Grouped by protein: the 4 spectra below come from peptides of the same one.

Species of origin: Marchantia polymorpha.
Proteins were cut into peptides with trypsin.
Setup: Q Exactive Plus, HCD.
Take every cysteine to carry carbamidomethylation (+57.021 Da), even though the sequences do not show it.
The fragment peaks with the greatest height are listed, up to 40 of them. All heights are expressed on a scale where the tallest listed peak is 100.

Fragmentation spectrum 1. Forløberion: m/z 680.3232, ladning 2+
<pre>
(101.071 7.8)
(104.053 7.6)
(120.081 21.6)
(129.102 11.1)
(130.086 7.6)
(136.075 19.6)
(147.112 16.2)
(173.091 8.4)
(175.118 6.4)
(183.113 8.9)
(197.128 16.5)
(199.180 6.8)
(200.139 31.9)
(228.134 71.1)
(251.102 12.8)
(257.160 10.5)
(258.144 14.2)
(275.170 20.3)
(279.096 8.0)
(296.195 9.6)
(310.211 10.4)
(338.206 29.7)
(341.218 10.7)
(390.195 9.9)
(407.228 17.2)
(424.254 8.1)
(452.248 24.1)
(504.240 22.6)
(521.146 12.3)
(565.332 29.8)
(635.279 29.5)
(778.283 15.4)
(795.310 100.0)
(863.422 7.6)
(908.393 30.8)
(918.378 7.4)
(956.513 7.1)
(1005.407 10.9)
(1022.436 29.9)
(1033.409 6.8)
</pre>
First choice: (pyro)-QIINICMNDQK
Confidence: confident, 99%
Could also be: none
Fragment assignments:
mz,ion
147.112,y1+
275.170,y2+
390.195,y3+
504.240,y4+
635.279,y5+
795.310,y6+
908.393,y7+
1022.436,y8+
338.206,b3+
452.248,b4+
565.332,b5+
129.102,y1-H2O+
130.086,y1-NH3+
257.160,y2-H2O+
258.144,y2-NH3+
778.283,y6-NH3+
1005.407,y8-NH3+
197.128,a2+
310.211,a3+
424.254,a4+
200.139,int. IN-CO
228.134,int. IN
341.218,int. IIN
521.146,int. CMND
101.071,imm. Q
104.053,imm. M

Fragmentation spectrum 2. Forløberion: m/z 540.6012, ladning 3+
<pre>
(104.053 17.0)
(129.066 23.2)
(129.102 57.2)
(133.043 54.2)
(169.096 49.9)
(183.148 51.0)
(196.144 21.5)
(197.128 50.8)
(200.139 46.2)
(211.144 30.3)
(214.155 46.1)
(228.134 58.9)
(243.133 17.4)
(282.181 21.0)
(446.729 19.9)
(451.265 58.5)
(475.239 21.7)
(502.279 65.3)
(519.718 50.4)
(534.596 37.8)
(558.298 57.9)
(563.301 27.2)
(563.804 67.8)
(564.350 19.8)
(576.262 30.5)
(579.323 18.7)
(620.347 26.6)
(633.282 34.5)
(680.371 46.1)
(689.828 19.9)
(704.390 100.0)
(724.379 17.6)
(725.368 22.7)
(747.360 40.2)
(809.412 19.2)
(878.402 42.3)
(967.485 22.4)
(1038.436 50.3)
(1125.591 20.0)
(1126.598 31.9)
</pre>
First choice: QIINICMNDQKDK
Confidence: confident, 99%
Could also be: none
Fragment assignments:
mz,ion
747.360,y6+
878.402,y7+
1038.436,y8+
519.718,y8++
576.262,y9++
633.282,y10++
689.828,y11++
129.102,y1-H2O+
451.265,b4-H2O+
564.350,b5-H2O+
724.379,b6-H2O+
725.368,b6-NH3+
214.155,a2+
534.596,precursor-H2O+++
104.053,imm. M
133.043,imm. C(cam)

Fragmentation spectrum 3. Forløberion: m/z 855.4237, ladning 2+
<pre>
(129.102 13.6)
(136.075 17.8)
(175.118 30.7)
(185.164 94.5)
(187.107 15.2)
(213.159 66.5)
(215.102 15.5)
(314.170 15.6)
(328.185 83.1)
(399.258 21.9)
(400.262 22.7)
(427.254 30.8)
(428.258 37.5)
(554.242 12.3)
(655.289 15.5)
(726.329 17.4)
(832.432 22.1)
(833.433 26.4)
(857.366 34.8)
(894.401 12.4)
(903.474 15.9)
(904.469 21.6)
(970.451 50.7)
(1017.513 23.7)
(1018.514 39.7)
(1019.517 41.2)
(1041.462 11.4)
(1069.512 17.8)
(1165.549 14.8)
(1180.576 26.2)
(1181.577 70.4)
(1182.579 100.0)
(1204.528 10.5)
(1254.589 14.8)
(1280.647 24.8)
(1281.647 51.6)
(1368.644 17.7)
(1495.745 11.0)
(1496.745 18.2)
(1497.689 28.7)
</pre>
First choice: VIENANVIMATYEDK
Confidence: confident, 99%
Could also be: none
Fragment assignments:
mz,ion
554.242,y4+
655.289,y5+
726.329,y6+
857.366,y7+
970.451,y8+
1069.512,y9+
1254.589,y11+
1368.644,y12+
1497.689,y13+
213.159,b2+
129.102,y1-H2O+
1165.549,y10-H2O+
185.164,a2+
136.075,imm. Y

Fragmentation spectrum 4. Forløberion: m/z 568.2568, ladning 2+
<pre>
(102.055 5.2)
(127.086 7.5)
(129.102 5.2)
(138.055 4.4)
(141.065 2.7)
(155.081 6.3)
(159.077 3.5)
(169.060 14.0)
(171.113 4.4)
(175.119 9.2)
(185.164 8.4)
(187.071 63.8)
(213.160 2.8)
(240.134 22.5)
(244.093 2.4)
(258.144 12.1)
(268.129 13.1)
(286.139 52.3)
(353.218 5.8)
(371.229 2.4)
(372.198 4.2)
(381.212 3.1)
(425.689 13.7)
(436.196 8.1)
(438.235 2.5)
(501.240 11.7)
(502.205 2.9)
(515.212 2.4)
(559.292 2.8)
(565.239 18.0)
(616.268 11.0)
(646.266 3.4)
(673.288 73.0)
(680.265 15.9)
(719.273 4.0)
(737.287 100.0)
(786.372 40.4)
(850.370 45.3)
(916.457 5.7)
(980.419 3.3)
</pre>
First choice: EGVLGDENM(ox)R
Confidence: confident, 99%
Could also be: none
Fragment assignments:
mz,ion
175.119,y1+
436.196,y3+
565.239,y4+
680.265,y5+
737.287,y6+
850.370,y7+
425.689,y7++
187.071,b2+
286.139,b3+
372.198,y3-CH4SO+
501.240,y4-CH4SO+
616.268,y5-CH4SO+
673.288,y6-CH4SO+
719.273,y6-H2O+
786.372,y7-CH4SO+
169.060,b2-H2O+
268.129,b3-H2O+
381.212,b4-H2O+
438.235,b5-H2O+
102.055,a1+
159.077,a2+
258.144,a3+
171.113,int. LG
185.164,int. VL-CO
213.160,int. VL
244.093,int. EN

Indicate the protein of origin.
Tr-type G domain-containing protein (AXG93_1040s1360, A0A176VGF7).

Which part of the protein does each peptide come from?
VIENANVIMATYEDK (181-195), QIINICMNDQK (281-291), QIINICMNDQKDK (281-293), EGVLGDENMR (674-683).

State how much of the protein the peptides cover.
38 of 843 residues (5%).